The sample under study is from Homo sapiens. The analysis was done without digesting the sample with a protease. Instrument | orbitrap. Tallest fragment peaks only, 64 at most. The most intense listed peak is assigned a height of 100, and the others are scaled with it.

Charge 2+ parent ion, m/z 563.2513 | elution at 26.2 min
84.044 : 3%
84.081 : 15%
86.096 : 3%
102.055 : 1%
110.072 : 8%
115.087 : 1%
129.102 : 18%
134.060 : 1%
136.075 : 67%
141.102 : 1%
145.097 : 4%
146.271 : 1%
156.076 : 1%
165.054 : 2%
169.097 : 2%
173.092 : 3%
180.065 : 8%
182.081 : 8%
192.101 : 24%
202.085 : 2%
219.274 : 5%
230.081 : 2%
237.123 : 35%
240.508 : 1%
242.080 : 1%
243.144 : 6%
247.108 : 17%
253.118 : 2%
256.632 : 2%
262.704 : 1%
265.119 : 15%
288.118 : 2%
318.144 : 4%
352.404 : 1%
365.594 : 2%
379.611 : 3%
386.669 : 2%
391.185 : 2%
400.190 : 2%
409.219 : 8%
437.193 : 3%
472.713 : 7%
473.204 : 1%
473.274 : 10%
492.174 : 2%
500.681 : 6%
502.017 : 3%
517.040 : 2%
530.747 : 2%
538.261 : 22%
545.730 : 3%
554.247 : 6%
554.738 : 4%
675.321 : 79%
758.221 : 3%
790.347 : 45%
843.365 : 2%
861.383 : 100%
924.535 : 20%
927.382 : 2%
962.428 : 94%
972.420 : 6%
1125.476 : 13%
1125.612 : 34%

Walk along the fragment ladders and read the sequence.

The 2+ precursor at m/z 563.2513 corresponds to a neutral mass of 1124.488 Da.

y series, reading in from the C-terminus, initial value water plus a proton (19.018):
y1 182.081: +163.063 = Y
y2 253.118: +71.037 = A
y3 409.219: +156.101 = R
y4 538.261: +129.042 = E
y5 675.321: +137.060 = H
y6 790.347: +115.026 = D
y7 861.383: +71.036 = A
y8 962.428: +101.045 = T
Difference between MH+ and the last y ion: 163.07 = Y

It matches YTADHERAY, which is 1124.489 Da by calculation.

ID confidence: 99%
Peak assignments: immonium E-H2O (84.044), immonium E (102.055), immonium H (110.072), immonium Y (136.075), int(TA-CO) (145.097), int(TA) (173.092), y1 (182.081), a2 (237.123), b2-H2O (247.108), y2 (253.118), b2 (265.119), int(TAD) (288.118), b3-H2O (318.144), y6-H2O++ (386.669), y3 (409.219), b7++ (437.193), b8++ (472.713), y8-NH3++ (473.204), y4 (538.261), precursor-H2O++ (554.247), precursor-NH3++ (554.738), y5 (675.321), y6 (790.347), y7-H2O (843.365), y7 (861.383), y8 (962.428)